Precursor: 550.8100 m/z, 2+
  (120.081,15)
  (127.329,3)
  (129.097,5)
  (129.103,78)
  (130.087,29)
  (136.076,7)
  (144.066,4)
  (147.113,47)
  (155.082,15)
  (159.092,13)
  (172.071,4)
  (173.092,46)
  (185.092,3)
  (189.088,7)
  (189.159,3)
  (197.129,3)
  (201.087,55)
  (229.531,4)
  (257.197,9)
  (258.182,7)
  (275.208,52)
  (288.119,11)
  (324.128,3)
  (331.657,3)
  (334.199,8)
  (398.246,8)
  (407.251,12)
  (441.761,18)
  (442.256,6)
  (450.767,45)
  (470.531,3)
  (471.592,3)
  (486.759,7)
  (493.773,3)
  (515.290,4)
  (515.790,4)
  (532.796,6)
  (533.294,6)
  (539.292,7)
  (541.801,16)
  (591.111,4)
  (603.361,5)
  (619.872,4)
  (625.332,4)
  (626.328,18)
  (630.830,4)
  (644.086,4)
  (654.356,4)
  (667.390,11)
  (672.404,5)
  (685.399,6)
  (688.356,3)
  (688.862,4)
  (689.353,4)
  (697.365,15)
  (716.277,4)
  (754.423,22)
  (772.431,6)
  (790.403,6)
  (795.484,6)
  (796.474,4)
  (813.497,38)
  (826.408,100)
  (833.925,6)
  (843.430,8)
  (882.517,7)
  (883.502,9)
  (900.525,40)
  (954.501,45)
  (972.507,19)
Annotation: 147.113 y1, 275.208 y2, 603.361 y5, 813.497 y7, 407.251 y7^2, 900.525 y8, 450.767 y8^2, 515.290 y9^2, 201.087 b2, 288.119 b3, 654.356 b6, 826.408 b8, 954.501 b9, 129.103 y1-H2O, 130.087 y1-NH3, 257.197 y2-H2O, 258.182 y2-NH3, 795.484 y7-H2O, 796.474 y7-NH3, 398.246 y7-H2O^2, 882.517 y8-H2O, 883.502 y8-NH3, 441.761 y8-H2O^2, 442.256 y8-NH3^2, 173.092 a2, 541.801 prec-H2O^2, 185.092 internal SP, 539.292 internal PLRGD, 667.390 internal PLRGDK, 515.790 y9^2 M+1
Best match: AESPLRGDKK
Reliability: 0.90
Chemical formula: C46H81N15O16
Calculated monoisotopic mass: 1099.5986 Da
Explained intensity: 73%
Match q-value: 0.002
Residues the ladder does not order: P4-L5, G7-D8

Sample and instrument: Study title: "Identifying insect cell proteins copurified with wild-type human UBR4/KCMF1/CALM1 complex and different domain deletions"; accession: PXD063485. Sample origin: Trichoplusia ni. Sample conditions: strain: High Five cells; material: purified recombinant human UBR4/KCMF1/CALM1 complex with copurified insect proteins; extract: HisTrap affinity and size-exclusion purification. The protease here was Asp-N. The spectra come from Orbitrap Exploris 480, and fragmentation was by HCD.